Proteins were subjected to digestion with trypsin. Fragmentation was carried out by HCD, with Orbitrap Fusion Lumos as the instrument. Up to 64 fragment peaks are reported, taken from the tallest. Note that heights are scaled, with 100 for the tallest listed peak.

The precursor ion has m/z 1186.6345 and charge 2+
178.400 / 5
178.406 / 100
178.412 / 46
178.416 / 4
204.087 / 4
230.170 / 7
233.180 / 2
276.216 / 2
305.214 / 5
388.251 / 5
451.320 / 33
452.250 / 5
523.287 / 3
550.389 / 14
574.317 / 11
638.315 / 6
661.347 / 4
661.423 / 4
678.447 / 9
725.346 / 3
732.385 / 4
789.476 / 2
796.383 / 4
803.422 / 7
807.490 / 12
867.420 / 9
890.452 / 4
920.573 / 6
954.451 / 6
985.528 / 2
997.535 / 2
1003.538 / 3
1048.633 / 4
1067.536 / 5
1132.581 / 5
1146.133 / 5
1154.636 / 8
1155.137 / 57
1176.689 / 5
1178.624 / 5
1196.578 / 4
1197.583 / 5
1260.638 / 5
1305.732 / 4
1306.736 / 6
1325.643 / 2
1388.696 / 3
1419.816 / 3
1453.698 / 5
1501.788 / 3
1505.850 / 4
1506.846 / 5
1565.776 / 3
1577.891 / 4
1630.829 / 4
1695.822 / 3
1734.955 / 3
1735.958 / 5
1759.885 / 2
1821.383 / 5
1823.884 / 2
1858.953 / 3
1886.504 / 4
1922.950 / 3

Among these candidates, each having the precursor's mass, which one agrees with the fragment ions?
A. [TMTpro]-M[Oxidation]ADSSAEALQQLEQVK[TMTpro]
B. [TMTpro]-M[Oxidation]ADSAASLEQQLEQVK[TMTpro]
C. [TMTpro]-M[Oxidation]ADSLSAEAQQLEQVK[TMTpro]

Option B. Number of matched b and y ions: 14 for A, 20 for B and 14 for C.

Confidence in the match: firm, 99%
Fragment matches: 451.320 y1 | 550.389 y2 | 807.490 y4 | 574.317 b3-64 | 867.420 b6 | 678.447 y3 | 1154.636 precursor-64^2+ | 803.422 b6-64 | 920.573 y5 | 638.315 b3 | 954.451 b7 | 1132.581 b9-64 | 305.214 intact tag | 1506.846 y10 isotope | 1735.958 y13 isotope | 1260.638 b10-64 | 1176.689 y7 | 1067.536 b8 | 1197.583 b9 isotope | 452.250 b1 | 796.383 b5 | 1505.850 y10 | 1048.633 y6 | 732.385 b5-64 | 1196.578 b9 | 890.452 b7-64 | 661.423 y3-17 | 1305.732 y8 | 1630.829 b13-64 | 661.347 b4-64 | 1388.696 b11-64 | 1003.538 b8-64 | 1501.788 b12-64 | 1734.955 y13 | 1565.776 b12 | 523.287 b2 | 725.346 b4 | 789.476 y4-18